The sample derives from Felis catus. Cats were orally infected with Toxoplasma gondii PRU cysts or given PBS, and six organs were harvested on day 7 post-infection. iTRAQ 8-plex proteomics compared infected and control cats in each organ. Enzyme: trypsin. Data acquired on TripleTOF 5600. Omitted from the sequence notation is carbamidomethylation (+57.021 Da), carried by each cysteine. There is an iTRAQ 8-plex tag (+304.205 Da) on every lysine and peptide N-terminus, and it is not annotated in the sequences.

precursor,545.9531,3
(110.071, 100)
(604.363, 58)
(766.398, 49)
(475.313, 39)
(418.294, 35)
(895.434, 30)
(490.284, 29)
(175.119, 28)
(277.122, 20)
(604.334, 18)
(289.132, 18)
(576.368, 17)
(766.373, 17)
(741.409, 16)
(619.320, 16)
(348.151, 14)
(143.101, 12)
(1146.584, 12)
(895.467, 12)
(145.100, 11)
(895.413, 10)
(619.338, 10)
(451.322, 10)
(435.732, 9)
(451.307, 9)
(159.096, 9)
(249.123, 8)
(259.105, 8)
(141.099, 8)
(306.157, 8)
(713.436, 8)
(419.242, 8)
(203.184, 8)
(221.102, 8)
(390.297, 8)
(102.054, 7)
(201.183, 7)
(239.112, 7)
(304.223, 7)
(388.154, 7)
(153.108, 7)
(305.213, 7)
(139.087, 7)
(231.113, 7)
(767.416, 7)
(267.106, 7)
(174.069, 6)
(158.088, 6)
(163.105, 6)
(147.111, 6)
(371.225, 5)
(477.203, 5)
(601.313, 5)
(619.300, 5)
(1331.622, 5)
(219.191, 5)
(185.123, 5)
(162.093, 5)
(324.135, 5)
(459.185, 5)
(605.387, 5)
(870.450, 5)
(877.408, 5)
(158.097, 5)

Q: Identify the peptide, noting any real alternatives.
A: LGEHEFEALMR, very strong

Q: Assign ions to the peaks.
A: 102.054 immonium E | 110.071 immonium H | 175.119 y(1)+ | 239.112 internal EH-CO | 267.106 internal EH | 289.132 y(2)-NH3+ | 305.213 tag ion | 306.157 y(2)+ | 348.151 internal FEA | 390.297 a(1)+ | 418.294 b(1)+ | 419.242 y(3)+ | 435.732 b(5)++ | 475.313 b(2)+ | 490.284 y(4)+ | 576.368 a(3)+ | 601.313 y(5)-H2O+ | 604.363 b(3)+ | 619.320 y(5)+ | 741.409 b(4)+ | 766.398 y(6)+ | 870.450 b(5)+ | 877.408 y(7)-H2O+ | 895.434 y(7)+ | 1146.584 b(7)+